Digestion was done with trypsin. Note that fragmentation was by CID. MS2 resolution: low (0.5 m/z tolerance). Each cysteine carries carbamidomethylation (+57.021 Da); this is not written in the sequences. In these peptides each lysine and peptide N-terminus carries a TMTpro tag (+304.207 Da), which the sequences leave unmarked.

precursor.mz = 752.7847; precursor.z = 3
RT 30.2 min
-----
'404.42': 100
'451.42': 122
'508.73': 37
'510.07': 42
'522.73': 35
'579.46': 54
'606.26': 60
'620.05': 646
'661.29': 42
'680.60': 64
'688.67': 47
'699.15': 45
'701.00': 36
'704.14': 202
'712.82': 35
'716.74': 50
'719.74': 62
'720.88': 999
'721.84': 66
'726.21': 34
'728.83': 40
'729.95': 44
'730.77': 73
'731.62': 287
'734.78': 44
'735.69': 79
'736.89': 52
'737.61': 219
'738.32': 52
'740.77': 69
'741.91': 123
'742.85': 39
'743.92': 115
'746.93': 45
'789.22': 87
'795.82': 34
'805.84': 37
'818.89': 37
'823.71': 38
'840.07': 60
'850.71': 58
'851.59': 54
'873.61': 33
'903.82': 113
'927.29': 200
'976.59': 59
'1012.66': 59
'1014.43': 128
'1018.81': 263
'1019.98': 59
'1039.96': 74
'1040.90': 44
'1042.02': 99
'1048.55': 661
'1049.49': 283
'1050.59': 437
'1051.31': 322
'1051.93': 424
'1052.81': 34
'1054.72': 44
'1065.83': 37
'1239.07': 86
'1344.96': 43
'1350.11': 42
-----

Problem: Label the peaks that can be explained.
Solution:
* 404.42 = b(1)
* 451.42 = y(1)
* 510.07 = y(7)++
* 579.46 = y(2)
* 620.05 = b(6)++
* 680.60 = y(3)
* 704.14 = b(8)++
* 726.21 = y(8)++
* 737.61 = y(4)
* 789.22 = b(10)++
* 850.71 = y(5)
* 903.82 = b(12)++
* 927.29 = y(12)++
* 1018.81 = y(7)
* 1019.98 = y(7) iso1

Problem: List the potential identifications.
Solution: VSEEGKPAIGTQK
Posterior probability: 0.99

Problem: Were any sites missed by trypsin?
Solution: None were missed.

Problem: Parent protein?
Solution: Beta-alanine-activating enzyme (AASDH, Q4L235), residues 740 to 752.

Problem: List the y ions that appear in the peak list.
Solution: y1, y2, y3, y4, y5, y7, y8 and y12.

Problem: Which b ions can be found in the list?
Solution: b1, b6, b8, b10 and b12.